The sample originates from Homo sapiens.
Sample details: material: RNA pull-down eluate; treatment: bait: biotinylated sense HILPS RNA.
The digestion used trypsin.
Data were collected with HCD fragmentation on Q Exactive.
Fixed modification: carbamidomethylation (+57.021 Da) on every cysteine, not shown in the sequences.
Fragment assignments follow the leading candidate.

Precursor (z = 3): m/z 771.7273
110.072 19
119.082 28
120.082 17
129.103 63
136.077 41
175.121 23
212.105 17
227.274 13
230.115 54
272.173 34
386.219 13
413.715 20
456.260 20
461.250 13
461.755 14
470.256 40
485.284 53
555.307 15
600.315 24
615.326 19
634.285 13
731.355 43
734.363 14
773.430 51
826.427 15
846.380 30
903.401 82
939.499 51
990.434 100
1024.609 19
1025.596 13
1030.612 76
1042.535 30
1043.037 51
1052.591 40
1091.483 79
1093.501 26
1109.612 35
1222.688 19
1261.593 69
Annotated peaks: 175.121 = y1 +R, 272.173 = y2 +P, 386.219 = y3 +N, 485.284 = y4 +V, 600.315 = y5 +D, 731.355 = y6 +M, 846.380 = y7 +D, 903.401 = y8 +G, 990.434 = y9 +S, 1091.483 = y10 +T, 1261.593 = y12 +GL, 1042.535 = y19^2, 230.115 = b2 +TQ, 615.326 = b5 +TQR, 826.427 = b7 +PN, 413.715 = b7^2, 939.499 = b8 +L, 470.256 = b8^2, 1052.591 = b9 +I, 1109.612 = b10 +G, 555.307 = b10^2, 1222.688 = b11 +L, 212.105 = b2-H2O, 461.250 = b8-H2O^2, 461.755 = b8-H2O^2 iso1, 1043.037 = y19^2 iso1
Sequences that fit:
- TQTQRPNLIGLTSGDMDVNPR (99%)
PTMs: none; Chemical formula: C95H161N31O34S; Error: +2.5 ppm; Share of listed intensity explained: 70%; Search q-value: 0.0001; Source protein: RNA-binding protein 27 (RBM27, Q9P2N5); Species: Homo sapiens; Precursor neutral mass: 2312.160 Da; Order taken from the database: T1-Q2, T3-R5, P6-N7